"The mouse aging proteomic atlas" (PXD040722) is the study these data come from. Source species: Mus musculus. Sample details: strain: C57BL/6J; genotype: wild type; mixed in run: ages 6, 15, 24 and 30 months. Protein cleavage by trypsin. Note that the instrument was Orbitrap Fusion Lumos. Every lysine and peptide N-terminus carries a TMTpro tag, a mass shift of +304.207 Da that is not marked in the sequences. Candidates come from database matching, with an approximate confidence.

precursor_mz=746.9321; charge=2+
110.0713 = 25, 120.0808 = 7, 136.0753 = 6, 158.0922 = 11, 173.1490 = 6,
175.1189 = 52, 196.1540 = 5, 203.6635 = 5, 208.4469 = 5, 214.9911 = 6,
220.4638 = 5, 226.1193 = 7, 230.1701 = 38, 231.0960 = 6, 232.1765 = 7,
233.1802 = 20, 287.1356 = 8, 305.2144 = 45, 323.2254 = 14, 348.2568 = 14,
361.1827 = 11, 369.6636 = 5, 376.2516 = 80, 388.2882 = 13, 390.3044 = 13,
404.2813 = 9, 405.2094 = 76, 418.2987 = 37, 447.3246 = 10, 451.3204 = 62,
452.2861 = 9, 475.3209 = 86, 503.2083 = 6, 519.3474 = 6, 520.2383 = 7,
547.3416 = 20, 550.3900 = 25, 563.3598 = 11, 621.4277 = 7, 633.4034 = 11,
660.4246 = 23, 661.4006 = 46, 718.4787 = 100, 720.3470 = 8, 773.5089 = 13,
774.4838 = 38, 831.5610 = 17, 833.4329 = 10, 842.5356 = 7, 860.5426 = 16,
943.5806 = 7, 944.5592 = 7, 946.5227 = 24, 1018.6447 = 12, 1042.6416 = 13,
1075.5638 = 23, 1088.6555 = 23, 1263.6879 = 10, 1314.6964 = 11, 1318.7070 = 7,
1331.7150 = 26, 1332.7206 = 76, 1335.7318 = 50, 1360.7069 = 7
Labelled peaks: [(175.1189, "y1 +R"), (405.2094, "y3 +TE"), (520.2383, "y4 +D"), (720.3470, "y6 +SI"), (833.4329, "y7 +L"), (946.5227, "y8 +L"), (1075.5638, "y9 +E"), (418.2987, "b1 +L"), (547.3416, "b2 +E"), (660.4246, "b3 +L"), (773.5089, "b4 +L"), (860.5426, "b5 +S"), (1088.6555, "b7 +ID"), (158.0922, "y1-NH3"), (287.1356, "y2-NH3"), (503.2083, "y4-NH3"), (842.5356, "b5-H2O"), (390.3044, "a1"), (519.3474, "a2"), (305.2144, "tag ion")]
Sequence: LELLSIDTER
Probability correct: 99%
Other candidates: n/a
Mods: only the fixed ones; Molecular formula: C59[13C]7H114N14[15N]2O22; Precursor mass error: +1.8 ppm; Observed mass: 1491.850 Da; Order taken from the database: T8-E9